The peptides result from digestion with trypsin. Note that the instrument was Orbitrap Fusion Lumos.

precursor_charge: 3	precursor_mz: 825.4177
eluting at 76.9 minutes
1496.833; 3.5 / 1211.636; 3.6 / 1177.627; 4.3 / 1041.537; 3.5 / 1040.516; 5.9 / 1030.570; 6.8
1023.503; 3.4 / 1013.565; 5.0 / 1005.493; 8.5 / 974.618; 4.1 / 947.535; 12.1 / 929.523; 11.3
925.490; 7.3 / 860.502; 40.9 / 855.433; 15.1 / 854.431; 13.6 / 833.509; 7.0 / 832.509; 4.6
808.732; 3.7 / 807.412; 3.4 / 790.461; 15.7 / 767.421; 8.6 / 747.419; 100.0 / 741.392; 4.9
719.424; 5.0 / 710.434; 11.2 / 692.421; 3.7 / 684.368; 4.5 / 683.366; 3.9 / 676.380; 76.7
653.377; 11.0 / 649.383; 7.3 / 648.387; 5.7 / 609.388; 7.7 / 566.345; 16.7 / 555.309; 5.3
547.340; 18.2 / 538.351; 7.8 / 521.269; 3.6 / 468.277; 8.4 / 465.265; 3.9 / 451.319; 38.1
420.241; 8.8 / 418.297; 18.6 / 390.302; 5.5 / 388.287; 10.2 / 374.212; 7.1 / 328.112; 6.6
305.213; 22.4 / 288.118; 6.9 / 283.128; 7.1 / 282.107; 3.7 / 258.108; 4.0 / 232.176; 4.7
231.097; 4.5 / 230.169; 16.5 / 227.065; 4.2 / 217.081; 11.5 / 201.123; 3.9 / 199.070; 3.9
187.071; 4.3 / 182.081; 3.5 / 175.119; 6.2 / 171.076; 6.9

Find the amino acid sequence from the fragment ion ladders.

The neutral mass calculated from the precursor m/z 825.4177 and charge 3+ is 2473.231 Da.

Starting from water plus a proton (19.018), the y series reads from the C-terminus:
y1 451.319: +432.301 = K(+304.21)
y2 566.345: +115.026 = D
y3 653.377: +87.032 = S
y4 767.421: +114.044 = N
y6 925.490: +158.069 = a gap that may be A + S, or G + T (this step gives no order)
y7 1040.516: +115.026 = D
What remains between the final y ion and the whole peptide (MH+)? 1433.72 = a gap of unknown composition

We read the b series from the N-terminus, starting from a proton (1.007):
b1 418.297: +417.290 = L/I with the terminal +304.21
b2 547.340: +129.043 = E
b3 676.380: +129.040 = E
b4 747.419: +71.039 = A
b5 860.502: +113.083 = L/I
b6 947.535: +87.033 = S
b8 1177.627: +230.092 = a gap that may be E + T, or M + V (this step gives no order)

Across the two ladders, b 1177.627 to the complement of y 1040.516: 257.10 = a gap that may be A + W, or C(+57.02) + P, or E + Q (this step gives no order)

That gives (tmtpro)-LEEALS[230.092 Da][257.10 Da]D[158.069 Da]NSDK(tmtpro); these steps do not settle the rest. Read L as L or I.

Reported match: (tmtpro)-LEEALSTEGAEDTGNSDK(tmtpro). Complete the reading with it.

TE weighs 230.090, for the gap of 230.092.
GAE weighs 257.101, for the gap of 257.10.
TG weighs 158.069, for the gap of 158.069.
Peptide mass: 2473.232 Da (calculated).

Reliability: 0.99
Assigned peaks:
187.071: int EG
199.070: int DT-H2O
201.123: int LS
217.081: int DT
231.097: int TE
258.108: int EGA
288.118: int TEG
305.213: intact tag
390.302: a1
418.297: b1
451.319: y1
547.340: b2
566.345: y2
648.387: a3
653.377: y3
676.380: b3
719.424: a4
747.419: b4
767.421: y4
807.412: y5-NH3
832.509: a5
860.502: b5
925.490: y6
929.523: b6-H2O
947.535: b6
1030.570: b7-H2O
1040.516: y7
1177.627: b8